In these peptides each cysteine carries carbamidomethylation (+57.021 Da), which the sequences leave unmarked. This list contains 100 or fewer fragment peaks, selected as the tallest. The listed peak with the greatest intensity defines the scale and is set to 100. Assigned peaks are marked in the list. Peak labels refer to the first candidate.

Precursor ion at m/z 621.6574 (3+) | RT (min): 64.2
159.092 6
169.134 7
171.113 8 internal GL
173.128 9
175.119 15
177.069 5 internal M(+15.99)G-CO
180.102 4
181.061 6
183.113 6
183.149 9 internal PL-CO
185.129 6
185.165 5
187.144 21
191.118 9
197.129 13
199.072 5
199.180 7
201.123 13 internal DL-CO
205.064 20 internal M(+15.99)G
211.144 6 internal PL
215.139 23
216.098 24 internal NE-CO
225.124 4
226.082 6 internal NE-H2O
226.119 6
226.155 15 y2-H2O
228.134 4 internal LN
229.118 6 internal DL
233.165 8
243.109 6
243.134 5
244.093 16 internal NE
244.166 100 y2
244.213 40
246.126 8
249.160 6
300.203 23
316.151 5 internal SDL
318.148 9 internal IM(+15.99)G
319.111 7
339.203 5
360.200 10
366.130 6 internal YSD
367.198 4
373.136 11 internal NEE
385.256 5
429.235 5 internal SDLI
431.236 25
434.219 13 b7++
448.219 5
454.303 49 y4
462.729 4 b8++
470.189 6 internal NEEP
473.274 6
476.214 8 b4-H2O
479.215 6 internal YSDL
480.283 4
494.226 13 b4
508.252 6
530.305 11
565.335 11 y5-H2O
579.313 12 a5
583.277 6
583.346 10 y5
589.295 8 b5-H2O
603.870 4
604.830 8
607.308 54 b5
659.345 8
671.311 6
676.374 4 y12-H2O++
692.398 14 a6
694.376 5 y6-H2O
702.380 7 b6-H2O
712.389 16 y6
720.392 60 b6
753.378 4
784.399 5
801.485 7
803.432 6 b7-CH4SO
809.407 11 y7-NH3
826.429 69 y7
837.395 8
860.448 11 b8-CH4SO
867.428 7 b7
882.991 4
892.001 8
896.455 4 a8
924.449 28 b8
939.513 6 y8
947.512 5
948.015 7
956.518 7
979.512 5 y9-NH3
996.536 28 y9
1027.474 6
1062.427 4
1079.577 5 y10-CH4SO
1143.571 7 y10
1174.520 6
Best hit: KYSDLIM(+15.99)GLNEEPLPK (secure, 99%)
Molecular formula: C83H135N19O27S | Error: +0.4 ppm | Matched intensity: 63% | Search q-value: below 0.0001 | Source protein: Uncharacterized protein (EHI_001980, C4M5L2) | Location: 79-94 | Protein's organism: Entamoeba histolytica | Neutral mass: 1861.950 Da | Residues whose order the peaks leave open: K1-D4, P13-L14, P15-K16

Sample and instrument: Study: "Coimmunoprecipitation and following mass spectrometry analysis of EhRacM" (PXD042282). The sample derives from Entamoeba histolytica HM-1:IMSS. Sample details: strain: HM-1:IMSS; material: trophozoites; genotype: HA-EhRacM overexpression; treatment: DSP crosslinking; medium: BIS medium; extract: anti-HA co-immunoprecipitation eluate. Digestion enzyme: trypsin. Spectra from Orbitrap Fusion Lumos.